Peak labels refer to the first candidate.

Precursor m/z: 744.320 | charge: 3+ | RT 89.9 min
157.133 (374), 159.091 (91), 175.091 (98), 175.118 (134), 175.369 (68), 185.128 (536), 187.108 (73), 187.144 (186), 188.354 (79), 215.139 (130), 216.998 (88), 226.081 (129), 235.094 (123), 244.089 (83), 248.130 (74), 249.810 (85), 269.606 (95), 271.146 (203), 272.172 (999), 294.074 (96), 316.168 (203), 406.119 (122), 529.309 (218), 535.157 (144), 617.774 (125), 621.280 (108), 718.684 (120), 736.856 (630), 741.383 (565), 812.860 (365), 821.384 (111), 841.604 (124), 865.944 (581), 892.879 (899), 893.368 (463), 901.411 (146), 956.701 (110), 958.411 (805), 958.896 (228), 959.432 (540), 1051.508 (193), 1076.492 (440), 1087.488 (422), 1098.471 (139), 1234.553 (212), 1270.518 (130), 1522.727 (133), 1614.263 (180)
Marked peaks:
175.118,y1 +R
272.172,y2 +P
529.309,y4 +KE
741.383,y6 +PD
901.411,y7 +C(cam)
1087.488,y9 +EG
1234.553,y10 +F
617.774,y10²⁺
812.860,y13²⁺ +NEF
892.879,y14²⁺ +C(cam)
958.411,y15²⁺ +M
185.128,b2 +IA
316.168,b3 +M
157.133,a2
406.119,internal-MC(cam)N
Sequences that fit:
1) IAMMC(cam)NEFFEGC(cam)PDKEPR (confidence 0.99)
Mods: carbamidomethylation on C5 and carbamidomethylation on C12; Formula: C94H143N25O30S4; Calculated mass: 2229.9316 Da; Share of listed intensity explained: 50%; Bond coverage: 11 of 17; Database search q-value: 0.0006; Termini: one end was not made by the enzyme

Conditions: The sample analysed here came from Mus musculus. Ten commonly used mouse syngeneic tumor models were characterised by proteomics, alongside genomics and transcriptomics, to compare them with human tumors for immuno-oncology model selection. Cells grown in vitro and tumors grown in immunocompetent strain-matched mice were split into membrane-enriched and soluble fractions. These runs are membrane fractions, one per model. Conditions of this sample: strain: LLCsr; tumor type: lung cancer; extract: membrane-enriched fraction. Protease: trypsin. MS/MS on Q Exactive, fragmentation by HCD.